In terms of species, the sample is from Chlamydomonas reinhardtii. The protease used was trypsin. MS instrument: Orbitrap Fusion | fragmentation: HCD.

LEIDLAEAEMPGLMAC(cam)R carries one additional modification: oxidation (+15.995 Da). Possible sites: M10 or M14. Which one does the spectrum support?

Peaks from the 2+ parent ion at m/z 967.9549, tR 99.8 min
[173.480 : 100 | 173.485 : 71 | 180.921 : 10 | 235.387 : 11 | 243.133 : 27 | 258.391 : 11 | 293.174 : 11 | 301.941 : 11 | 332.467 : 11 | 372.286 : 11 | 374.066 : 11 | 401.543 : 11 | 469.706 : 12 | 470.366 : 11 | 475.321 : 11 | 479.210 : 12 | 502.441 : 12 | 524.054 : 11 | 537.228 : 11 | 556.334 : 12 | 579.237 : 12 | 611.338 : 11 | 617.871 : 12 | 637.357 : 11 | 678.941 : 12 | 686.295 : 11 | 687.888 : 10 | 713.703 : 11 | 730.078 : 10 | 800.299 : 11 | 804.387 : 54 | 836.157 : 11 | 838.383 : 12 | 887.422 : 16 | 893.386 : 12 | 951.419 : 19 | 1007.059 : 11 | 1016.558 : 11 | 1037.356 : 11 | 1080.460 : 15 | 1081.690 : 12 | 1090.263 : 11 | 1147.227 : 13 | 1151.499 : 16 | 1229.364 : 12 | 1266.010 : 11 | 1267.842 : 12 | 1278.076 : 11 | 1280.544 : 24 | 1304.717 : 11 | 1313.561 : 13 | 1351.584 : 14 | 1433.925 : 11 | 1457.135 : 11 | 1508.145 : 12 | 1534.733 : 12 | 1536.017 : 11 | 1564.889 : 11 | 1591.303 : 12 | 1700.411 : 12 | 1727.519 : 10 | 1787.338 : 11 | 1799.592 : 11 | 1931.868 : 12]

Modification site M10, peptide LEIDLAEAEM(ox)PGLMAC(cam)R. For y(4) at 537.228 and y(7) at 804.387, M10 gives a match and placement on M14 gives none.

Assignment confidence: very high, 99%
Identified fragments: 243.13 (b(2)), 537.23 (y(4)), 637.36 (b(6)-H2O), 804.39 (y(7)), 838.38 (y(15)-NH3^2), 887.42 (y(8)-CH4SO), 951.42 (y(8)), 1080.46 (y(9)), 1151.50 (y(10)), 1280.54 (y(11)), 1351.58 (y(12))